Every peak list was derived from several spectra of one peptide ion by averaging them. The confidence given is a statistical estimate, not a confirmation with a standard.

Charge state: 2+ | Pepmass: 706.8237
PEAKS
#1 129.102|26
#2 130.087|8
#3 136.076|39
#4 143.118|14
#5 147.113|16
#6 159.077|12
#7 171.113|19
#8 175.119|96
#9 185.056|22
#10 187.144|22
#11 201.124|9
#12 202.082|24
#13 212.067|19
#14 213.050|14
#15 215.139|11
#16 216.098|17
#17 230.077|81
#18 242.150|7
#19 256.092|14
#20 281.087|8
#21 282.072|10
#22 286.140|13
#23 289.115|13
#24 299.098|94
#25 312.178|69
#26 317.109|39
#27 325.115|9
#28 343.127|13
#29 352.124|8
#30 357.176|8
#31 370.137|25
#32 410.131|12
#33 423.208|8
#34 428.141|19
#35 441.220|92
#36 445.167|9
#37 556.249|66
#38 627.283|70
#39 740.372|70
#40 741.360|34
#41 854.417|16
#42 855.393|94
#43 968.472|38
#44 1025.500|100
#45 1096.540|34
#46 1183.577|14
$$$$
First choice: DNSAGLDLAN[Deamidated]EHR
Reliability: 0.99
Also possible: none
Elemental formula: C56H89N19O24
Calculated monoisotopic mass: 1411.6328 Da
Protein match: Bifunctional protein PutA (putA, P09546)
Location: 617-629
Peak identities:
143.118,int(GL-CO)
159.077,int(SA)
171.113,int(GL)
175.119,y1
202.082,a2
212.067,b2-H2O
213.050,b2-NH3
216.098,int(SAG)
230.077,b2
242.150,int(AGL)
286.140,int(GLD)
289.115,a3
299.098,b3-H2O
312.178,y2
317.109,b3
357.176,int(AGLD)
370.137,b4-H2O
423.208,y3-H2O
428.141,b5-NH3
441.220,y3
445.167,b5
556.249,y4
627.283,y5
740.372,y6
855.393,y7
968.472,y8
1025.500,y9
1096.540,y10
1183.577,y11

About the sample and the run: Sample: Escherichia coli. Fragmentation by HCD.